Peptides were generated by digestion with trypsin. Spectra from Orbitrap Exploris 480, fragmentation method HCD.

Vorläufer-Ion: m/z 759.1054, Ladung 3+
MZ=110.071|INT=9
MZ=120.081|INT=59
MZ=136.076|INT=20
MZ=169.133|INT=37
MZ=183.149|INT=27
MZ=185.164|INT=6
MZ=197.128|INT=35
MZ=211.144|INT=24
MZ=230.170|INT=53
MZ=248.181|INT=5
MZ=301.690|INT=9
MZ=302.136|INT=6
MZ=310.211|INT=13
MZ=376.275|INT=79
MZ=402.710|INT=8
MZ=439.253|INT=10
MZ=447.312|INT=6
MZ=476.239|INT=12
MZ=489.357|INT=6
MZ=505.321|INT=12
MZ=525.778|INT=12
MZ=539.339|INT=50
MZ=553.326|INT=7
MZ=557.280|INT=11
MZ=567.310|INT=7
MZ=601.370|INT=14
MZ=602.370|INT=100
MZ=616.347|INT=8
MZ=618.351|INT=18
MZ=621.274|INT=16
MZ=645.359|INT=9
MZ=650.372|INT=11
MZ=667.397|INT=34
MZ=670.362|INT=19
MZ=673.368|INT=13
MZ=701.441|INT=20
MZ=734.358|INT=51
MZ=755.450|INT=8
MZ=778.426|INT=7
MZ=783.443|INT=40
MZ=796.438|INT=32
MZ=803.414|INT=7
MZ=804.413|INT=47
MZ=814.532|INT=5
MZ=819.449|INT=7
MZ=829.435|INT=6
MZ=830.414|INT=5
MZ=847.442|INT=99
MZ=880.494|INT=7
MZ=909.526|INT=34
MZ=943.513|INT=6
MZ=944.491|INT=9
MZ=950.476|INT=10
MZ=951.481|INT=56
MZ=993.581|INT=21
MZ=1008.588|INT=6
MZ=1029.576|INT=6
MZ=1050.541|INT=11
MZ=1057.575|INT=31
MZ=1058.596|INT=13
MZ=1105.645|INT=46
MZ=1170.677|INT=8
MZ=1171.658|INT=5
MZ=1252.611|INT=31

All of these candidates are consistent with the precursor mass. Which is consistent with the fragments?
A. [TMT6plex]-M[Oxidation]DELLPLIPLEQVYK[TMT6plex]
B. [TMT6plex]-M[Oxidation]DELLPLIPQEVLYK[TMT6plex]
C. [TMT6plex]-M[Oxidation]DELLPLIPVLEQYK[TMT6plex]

Final answer: C, [TMT6plex]-M[Oxidation]DELLPLIPVLEQYK[TMT6plex].

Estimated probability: 99%
Ions assigned:
376.28: y1
539.34: y2
667.40: y3
796.44: y4
909.53: y5
1008.59: y6
1105.65: y7
553.33: y7++
621.27: b3
734.36: b4
847.44: b5
944.49: b6
1057.58: b7
650.37: y3-NH3
778.43: y4-H2O
557.28: b3-CH4SO
670.36: b4-CH4SO
783.44: b5-CH4SO
829.44: b5-H2O
880.49: b6-CH4SO
993.58: b7-CH4SO
819.45: a5
310.21: internal IPV
439.25: internal PVLE
567.31: internal PVLEQ
136.08: imm Y
230.17: cleaved tag